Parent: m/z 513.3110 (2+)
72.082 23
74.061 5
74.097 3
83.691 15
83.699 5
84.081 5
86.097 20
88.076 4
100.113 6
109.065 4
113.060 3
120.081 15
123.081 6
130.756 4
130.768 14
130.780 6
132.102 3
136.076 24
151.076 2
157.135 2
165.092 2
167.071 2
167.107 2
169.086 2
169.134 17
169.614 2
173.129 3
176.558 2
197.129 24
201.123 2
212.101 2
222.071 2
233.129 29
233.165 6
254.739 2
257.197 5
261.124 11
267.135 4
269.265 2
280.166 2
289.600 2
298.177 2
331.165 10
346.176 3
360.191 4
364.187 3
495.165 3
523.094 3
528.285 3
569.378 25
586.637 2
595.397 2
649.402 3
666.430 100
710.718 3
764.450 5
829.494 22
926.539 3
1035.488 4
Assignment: VPYPPLLRA (confidence 0.99)
Mods: none; Calculated mass: 1024.6070 Da; Cleavages seen: 4 of 8; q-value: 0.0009; From protein: Small ribosomal subunit protein mS34 (MRPS34, P82930); Position in protein: 164-172; Observed mass: 1024.607 Da; Order taken from the database: P5-A9
Identified fragments: 666.430 y6 | 233.129 int PY-CO | 569.378 y5 | 136.076 Y immonium | 197.129 b2 | 72.082 V immonium | 829.494 y7 | 86.097 L/I immonium | 169.134 a2 | 261.124 int PY | 360.191 b3 | 926.539 y8 | 649.402 y6-NH3

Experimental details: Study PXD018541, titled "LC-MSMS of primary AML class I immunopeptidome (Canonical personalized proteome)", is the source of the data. This sample is of Homo sapiens origin. Conditions of this sample: material: leukemic blasts; clinical group: acute myeloid leukemia; extract: MHC class I peptides. Protease: none. Mass spectrometer: Q Exactive HF.